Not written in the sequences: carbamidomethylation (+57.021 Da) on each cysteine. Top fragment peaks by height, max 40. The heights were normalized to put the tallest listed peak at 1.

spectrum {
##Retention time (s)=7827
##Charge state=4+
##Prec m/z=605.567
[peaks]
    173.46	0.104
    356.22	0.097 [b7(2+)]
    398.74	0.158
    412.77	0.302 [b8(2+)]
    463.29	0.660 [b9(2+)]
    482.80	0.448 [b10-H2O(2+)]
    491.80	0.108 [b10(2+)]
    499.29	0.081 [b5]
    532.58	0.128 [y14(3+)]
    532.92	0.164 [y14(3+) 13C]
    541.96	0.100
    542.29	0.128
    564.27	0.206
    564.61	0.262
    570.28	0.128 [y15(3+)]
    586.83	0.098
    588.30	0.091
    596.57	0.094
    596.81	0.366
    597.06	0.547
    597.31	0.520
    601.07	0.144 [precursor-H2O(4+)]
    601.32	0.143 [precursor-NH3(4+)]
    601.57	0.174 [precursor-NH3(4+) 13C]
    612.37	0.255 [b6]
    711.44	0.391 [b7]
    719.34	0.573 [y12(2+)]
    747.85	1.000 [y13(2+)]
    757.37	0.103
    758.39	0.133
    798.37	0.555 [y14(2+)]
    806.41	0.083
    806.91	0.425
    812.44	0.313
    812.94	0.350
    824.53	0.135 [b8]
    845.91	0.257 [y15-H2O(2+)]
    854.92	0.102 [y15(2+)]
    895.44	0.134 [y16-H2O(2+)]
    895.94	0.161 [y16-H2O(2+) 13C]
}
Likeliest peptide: KGDVVIVLTGWRPGS[+27.9949]GFTNTMR
Confidence in the match: 15%
Other contenders: KGDVVIVLTGWRPGSGFT[+27.9949]NTMR (10%); KGDVVIVLTGWRPGSGFTNT[+27.9949]MR (10%)
The fragments leave the site open.
Neutral mass: 2418.239 Da

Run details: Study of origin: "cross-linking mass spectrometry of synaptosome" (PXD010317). Sampled organism(s): Mus musculus. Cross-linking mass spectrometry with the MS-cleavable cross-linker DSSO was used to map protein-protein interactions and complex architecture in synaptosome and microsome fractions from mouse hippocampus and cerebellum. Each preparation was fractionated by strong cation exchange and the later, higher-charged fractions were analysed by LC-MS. Experimental condition: run type: fraction series; strain: C57BL/6; material: hippocampus; extract: synaptosome fraction; treatment: DSSO cross-linking; fraction: SCX fraction 19. Proteolysis: trypsin. Acquisition: CID on LTQ Orbitrap Elite.